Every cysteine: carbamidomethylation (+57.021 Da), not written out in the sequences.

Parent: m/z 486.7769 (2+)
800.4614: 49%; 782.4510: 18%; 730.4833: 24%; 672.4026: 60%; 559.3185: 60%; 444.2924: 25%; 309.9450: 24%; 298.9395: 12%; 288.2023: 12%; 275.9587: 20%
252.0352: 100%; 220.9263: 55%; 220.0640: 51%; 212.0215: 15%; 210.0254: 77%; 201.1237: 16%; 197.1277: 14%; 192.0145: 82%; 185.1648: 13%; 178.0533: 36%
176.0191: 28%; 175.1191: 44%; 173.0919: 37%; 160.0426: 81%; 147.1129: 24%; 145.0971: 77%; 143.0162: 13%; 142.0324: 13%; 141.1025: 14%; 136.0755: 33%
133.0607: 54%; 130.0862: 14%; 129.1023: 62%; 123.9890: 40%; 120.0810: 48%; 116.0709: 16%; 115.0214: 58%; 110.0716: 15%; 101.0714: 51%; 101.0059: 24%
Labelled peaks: a2 145.0971; y5 672.4026; y4 559.3185; imm Q 101.0714; y6 800.4614; y1 175.1191; b2 173.0919; y3 444.2924; y6-H2O 782.4510; y2 288.2023
Shortlist:
- TAQLDK[Formyl]LR | very likely, 90%
Mods: formylation on K6
Calculated monoisotopic mass: 971.5400 Da
Mass error: -0.8 ppm
Intensity explained: 29%
Observed mass: 971.539 Da
Residues the ladder does not order: T1-A2

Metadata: Digestion of the proteins employed trypsin. Measurements were performed with Orbitrap Fusion as the instrument. Processing: isotope clusters collapsed and converted to charge 1; other peaks left as measured.